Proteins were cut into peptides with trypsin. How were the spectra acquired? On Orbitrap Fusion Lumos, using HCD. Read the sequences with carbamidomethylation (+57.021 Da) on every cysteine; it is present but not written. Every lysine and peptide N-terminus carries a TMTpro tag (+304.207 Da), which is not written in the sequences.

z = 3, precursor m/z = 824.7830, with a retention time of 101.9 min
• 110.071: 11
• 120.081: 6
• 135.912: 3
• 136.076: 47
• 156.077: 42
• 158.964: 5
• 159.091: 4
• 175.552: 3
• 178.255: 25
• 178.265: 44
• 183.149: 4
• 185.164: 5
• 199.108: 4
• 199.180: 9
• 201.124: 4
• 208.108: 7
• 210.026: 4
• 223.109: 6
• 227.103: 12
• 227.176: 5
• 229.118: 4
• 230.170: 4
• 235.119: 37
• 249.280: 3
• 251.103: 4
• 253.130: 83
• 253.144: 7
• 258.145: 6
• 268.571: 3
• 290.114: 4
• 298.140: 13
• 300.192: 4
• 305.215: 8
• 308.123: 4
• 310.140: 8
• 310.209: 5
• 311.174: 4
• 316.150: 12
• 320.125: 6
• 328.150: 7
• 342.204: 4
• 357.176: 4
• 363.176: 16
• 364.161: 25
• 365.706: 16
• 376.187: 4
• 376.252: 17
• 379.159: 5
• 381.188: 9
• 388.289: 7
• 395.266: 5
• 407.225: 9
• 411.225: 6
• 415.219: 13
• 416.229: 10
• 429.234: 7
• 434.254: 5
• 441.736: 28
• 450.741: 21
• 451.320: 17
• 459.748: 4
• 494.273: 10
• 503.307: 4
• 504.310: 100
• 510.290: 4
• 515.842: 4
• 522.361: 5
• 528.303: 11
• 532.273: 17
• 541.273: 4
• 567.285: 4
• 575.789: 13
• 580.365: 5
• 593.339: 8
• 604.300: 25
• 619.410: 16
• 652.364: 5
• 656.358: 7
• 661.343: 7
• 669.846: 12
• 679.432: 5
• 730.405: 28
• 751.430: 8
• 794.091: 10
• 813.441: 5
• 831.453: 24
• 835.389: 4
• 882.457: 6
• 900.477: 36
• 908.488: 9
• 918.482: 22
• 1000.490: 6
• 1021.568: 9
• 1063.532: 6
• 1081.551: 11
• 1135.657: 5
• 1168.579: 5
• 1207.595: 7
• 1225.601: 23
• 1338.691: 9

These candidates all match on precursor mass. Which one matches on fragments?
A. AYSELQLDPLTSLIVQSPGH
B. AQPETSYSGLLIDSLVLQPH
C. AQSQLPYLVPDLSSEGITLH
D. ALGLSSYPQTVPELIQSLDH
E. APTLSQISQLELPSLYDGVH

B

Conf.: 0.99
Assigned peaks: b2 = 504.310; y2 = 253.130; imm. Y = 136.076; y1 = 156.077; y2-H2O = 235.119; b6-H2O = 900.477; b4 = 730.405; y3-NH3 = 364.161; b5 = 831.453; b9 = 1225.601; b6 = 918.482; b1 = 376.252; y3-H2O = 363.176; int(IDS-H2O) = 298.140; int(DSLV) = 415.219; int(PE) = 227.103; int(IDS) = 316.150; b7 = 1081.551; imm. H = 110.071; y4 = 494.273; b10 = 1338.691; y3 = 381.188; int(LL-CO) = 199.180; y8 = 908.488; y9 = 1021.568; tag ion = 305.215; y5 = 593.339; int(PET-H2O) = 310.140; b9-H2O = 1207.595; int(LIDS) = 429.234; int(PET) = 328.150; int(SGL) = 258.145; b7-H2O = 1063.532; int(SY-CO) = 223.109; b8 = 1168.579; int(LL) = 227.176; b5-H2O = 813.441; int(YSG-H2O) = 290.114; int(SLV) = 300.192; int(SL) = 201.124; int(SY) = 251.103; int(LID) = 342.204; int(YSG) = 308.123; int(ID) = 229.118; int(PE-CO) = 199.108